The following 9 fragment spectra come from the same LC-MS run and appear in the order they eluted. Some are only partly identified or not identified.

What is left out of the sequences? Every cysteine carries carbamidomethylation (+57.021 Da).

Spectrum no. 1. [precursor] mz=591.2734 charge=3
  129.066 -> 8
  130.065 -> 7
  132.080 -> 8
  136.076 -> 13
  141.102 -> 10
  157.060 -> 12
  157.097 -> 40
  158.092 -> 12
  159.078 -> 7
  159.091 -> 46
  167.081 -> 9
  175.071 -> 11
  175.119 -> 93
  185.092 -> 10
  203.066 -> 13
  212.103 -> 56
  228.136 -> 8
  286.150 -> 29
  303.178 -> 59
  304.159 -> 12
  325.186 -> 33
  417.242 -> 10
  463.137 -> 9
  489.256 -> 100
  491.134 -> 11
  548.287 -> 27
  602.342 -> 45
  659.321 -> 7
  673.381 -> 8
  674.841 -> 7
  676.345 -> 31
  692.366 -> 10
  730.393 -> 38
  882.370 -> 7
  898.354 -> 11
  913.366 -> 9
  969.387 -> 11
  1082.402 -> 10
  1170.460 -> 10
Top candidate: SDATHEGTNEGALWGAR [secure]
Formula: C73H110N24O28
Monoisotopic mass: 1770.7921 Da
Marked peaks: 129.066 = internal GA | 158.092 = y1-NH3 | 159.078 = internal GT | 159.091 = immonium W | 175.071 = a2 | 175.119 = y1 | 203.066 = b2 | 286.150 = y3-NH3 | 303.178 = y3 | 489.256 = y4 | 602.342 = y5 | 673.381 = y6 | 730.393 = y7 | 913.366 = b9 | 1082.402 = b11-NH3 | 1170.460 = b12
Probably mixed in: SPDDRPDDAQQMLER (3+), giving 185.092 = b2 | 304.159 = y2 | 417.242 = y3 | 548.287 = y4 | 676.345 = y5 | 898.354 = b8 | 969.387 = b9

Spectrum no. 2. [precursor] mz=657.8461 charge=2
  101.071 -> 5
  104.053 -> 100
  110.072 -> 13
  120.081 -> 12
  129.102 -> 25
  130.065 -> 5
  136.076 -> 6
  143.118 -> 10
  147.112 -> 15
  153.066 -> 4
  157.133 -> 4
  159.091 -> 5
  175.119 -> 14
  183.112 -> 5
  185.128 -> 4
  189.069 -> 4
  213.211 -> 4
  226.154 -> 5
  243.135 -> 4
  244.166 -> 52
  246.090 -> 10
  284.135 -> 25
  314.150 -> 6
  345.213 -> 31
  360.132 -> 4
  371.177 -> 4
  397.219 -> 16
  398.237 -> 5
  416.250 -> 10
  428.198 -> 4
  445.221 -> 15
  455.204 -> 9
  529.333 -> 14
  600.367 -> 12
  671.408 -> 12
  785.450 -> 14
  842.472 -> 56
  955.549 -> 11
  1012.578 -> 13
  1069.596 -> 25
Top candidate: GGMGGLGNAALATPK [secure]
Formula: C55H95N17O18S
Monoisotopic mass: 1313.6762 Da
Marked peaks: 104.053 = immonium M | 129.102 = y1-H2O | 147.112 = y1 | 157.133 = internal AL-CO | 185.128 = internal AL | 189.069 = internal GM | 226.154 = y2-H2O | 244.166 = y2 | 246.090 = b3 | 345.213 = y3 | 360.132 = b5 | 398.237 = y4-H2O | 416.250 = y4 | 455.204 = b6-H2O | 529.333 = y5 | 600.367 = y6 | 671.408 = y7 | 785.450 = y8 | 842.472 = y9 | 955.549 = y10 | 1012.578 = y11 | 1069.596 = y12

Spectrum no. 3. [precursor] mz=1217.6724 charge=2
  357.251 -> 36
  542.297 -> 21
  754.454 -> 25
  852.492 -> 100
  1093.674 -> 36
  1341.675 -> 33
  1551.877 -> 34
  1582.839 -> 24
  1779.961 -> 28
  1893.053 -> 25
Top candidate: LKQGDIVESGAGADIKPGNNLPLK [probable]
Formula: C106H180N30O35
Monoisotopic mass: 2433.3227 Da
Marked peaks: 357.251 = y3 | 542.297 = b5 | 754.454 = b7 | 852.492 = y8 | 1093.674 = y10 | 1341.675 = b14 | 1551.877 = y16 | 1582.839 = b16 | 1779.961 = y18 | 1893.053 = y19

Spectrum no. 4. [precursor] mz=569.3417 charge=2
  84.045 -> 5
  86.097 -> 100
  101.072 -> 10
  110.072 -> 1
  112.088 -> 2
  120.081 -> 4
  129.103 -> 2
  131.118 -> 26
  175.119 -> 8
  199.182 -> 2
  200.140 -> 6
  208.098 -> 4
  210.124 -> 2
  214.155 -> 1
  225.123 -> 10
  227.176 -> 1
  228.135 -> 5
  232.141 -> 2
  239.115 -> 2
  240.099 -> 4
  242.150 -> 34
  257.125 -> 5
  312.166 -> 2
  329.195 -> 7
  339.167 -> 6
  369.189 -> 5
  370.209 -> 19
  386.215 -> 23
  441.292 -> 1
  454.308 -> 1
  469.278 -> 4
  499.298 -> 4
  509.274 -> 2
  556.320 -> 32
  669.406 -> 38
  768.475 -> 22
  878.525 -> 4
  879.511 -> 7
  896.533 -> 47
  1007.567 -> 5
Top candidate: IQQVLGIGPGR [secure]
Formula: C50H88N16O14
Monoisotopic mass: 1136.6666 Da
Marked peaks: 84.045 = immonium Q-NH3 | 86.097 = immonium L/I | 101.072 = immonium Q | 112.088 = immonium R-NH3 | 175.119 = y1 | 200.140 = internal QV-CO | 214.155 = a2 | 225.123 = b2-NH3 | 228.135 = internal QV | 232.141 = y2 | 242.150 = b2 | 257.125 = internal QQ | 312.166 = y3-NH3 | 329.195 = y3 | 369.189 = y4-NH3 | 370.209 = b3 | 386.215 = y4 | 469.278 = b4 | 499.298 = y5 | 556.320 = y6 | 669.406 = y7 | 768.475 = y8 | 879.511 = y9-NH3 | 896.533 = y9 | 1007.567 = y10-NH3

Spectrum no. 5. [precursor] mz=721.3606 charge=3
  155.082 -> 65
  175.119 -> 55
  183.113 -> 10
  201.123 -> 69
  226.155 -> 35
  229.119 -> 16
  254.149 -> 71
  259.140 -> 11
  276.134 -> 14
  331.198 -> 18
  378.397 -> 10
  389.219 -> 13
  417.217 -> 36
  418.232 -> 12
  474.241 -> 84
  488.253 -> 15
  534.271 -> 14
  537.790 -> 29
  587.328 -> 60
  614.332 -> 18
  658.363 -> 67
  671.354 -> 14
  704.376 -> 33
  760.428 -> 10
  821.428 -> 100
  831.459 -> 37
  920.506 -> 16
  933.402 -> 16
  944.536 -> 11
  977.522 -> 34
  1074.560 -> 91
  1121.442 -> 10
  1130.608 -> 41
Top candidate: TRQDLGM[+15.9949]DVDALADKVSPSK [probable]
Formula: C89H152N26O34S
Monoisotopic mass: 2161.0685 Da
Marked peaks: 331.198 = y3 | 418.232 = y4 | 614.332 = b5 | 671.354 = b6 | 760.428 = y7 | 831.459 = y8 | 933.402 = b8 | 944.536 = y9 | 1130.608 = y11

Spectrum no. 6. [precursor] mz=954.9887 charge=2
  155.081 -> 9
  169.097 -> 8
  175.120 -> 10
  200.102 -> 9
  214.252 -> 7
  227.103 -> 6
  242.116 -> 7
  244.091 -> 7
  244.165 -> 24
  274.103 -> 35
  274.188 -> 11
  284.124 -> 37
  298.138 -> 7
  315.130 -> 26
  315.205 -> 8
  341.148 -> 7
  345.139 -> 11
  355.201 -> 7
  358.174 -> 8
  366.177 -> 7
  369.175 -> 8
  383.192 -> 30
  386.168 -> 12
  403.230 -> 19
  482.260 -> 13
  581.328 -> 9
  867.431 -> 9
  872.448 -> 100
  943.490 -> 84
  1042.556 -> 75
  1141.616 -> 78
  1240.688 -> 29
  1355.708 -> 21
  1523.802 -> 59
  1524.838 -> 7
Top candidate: GAADAPADVVVAPSAVDEVR [secure]
Formula: C81H133N23O30
Monoisotopic mass: 1907.9589 Da
Marked peaks: 169.097 = internal AP | 175.120 = y1 | 200.102 = b3 | 274.188 = y2 | 284.124 = internal DAP | 315.130 = b4 | 355.201 = internal VAPS | 358.174 = a5 | 383.192 = internal PADV | 386.168 = b5 | 403.230 = y3 | 482.260 = internal PADVV | 581.328 = internal PADVVV | 867.431 = b10 | 872.448 = y8 | 943.490 = y9 | 1042.556 = y10 | 1141.616 = y11 | 1240.688 = y12 | 1355.708 = y13 | 1523.802 = y15

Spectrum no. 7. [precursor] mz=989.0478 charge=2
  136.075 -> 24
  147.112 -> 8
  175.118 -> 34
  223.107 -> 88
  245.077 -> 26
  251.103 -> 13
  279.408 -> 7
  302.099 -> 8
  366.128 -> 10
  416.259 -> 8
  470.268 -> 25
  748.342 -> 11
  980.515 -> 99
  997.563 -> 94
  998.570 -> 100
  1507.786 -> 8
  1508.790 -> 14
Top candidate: RLAEPAQVDPELLEQLR [probable]
Formula: C86H145N25O28
Monoisotopic mass: 1976.0691 Da
Marked peaks: 175.118 = y1 | 416.259 = y3 | 470.268 = b4 | 980.515 = b9 | 997.563 = y8 | 998.570 = y8 M+1 | 1507.786 = y13 | 1508.790 = y13 M+1

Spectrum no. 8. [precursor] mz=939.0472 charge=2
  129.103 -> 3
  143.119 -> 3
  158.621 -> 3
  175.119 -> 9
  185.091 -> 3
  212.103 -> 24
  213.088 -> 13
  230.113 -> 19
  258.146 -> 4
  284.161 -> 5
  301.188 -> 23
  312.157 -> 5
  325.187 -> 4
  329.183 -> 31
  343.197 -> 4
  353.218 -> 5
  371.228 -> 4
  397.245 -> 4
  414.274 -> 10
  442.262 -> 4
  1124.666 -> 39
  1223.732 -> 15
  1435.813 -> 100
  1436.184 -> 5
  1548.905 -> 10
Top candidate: ASAVLPDVPVLEALEVVR [uncertain] / ASAVLPDVPVLDALEIVR [uncertain]
More than one peptide fits the precursor and some of the fragments.
Marked peaks under the best match: 175.119 = y1 | 185.091 = internal PD-CO | 212.103 = b3-H2O | 213.088 = internal PD | 230.113 = b3 | 258.146 = internal SAV | 301.188 = a4 | 312.157 = internal PDV | 329.183 = b4 | 371.228 = internal SAVL | 442.262 = b5 | 1124.666 = y10 | 1223.732 = y11 | 1435.813 = y13 | 1548.905 = y14

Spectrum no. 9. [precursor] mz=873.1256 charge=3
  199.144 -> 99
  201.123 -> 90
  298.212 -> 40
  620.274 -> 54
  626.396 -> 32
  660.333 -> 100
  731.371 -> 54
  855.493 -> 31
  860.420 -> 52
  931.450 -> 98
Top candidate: VVVTPPVYPPFYDLVAEAGAEVER [probable]
Formula: C123H185N27O36
Monoisotopic mass: 2616.3476 Da
Marked peaks: 199.144 = b2 | 201.123 = internal VT | 298.212 = b3 | 620.274 = internal PPFYD | 660.333 = y6 | 731.371 = y7 | 855.493 = b8 | 860.420 = y8 | 931.450 = y9

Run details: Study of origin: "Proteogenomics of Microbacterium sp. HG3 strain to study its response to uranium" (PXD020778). Sample from Microbacterium sp. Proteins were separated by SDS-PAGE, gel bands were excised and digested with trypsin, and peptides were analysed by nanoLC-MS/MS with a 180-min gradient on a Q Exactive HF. Sample details: strain: HG3. Proteins were cut into peptides with trypsin. Spectra from Q Exactive HF.